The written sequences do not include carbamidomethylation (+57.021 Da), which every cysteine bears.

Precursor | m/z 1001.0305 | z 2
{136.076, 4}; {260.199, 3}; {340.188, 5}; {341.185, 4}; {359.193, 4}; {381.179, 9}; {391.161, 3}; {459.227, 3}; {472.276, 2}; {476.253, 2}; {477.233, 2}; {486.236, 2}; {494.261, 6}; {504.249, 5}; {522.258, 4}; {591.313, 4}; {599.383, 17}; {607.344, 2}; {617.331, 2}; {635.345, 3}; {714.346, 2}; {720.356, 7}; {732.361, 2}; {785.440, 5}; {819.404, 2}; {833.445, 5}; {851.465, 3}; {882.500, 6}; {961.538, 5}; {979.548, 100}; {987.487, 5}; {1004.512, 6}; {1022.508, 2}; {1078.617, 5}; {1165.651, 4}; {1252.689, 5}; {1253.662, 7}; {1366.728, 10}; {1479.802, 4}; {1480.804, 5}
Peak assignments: y9 = 979.548, y5 = 599.383, y13 = 1366.728, internal PPGE = 381.179, y8 = 882.500, a5 = 494.261, b10-H2O = 1004.512, y10 = 1078.617, y9-H2O = 961.538, y14 isotope = 1480.804, internal EPL = 340.188, b5-H2O = 504.249, y12 = 1252.689, y7 = 785.440, y14 = 1479.802, y11 = 1165.651, imm(Y) = 136.076, internal PPGEPL = 591.313, b5 = 522.258, internal GSTL = 359.193, b4-H2O = 391.161, y2 = 260.199, b6 = 635.345, b7-NH3 = 732.361, b8-NH3 = 819.404, b6-H2O = 617.331, b10 = 1022.508, a6 = 607.344
ID: YGSTLLNSSVPPGEPLEIK [99%]
Modifications: none
Elemental formula: C90H145N21O30
Calculated monoisotopic mass: 2000.0466 Da
Error: -0.1 ppm
Cleavages seen: 10 of 18
Protein match: Mitochondrial 10-formyltetrahydrofolate dehydrogenase (ALDH1L2, Q3SY69)
Order taken from the database: Y1-L5, G13-E14, P15-E17, I18-K19

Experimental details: Sampled organism(s): Homo sapiens. Spectra were acquired by HCD fragmentation.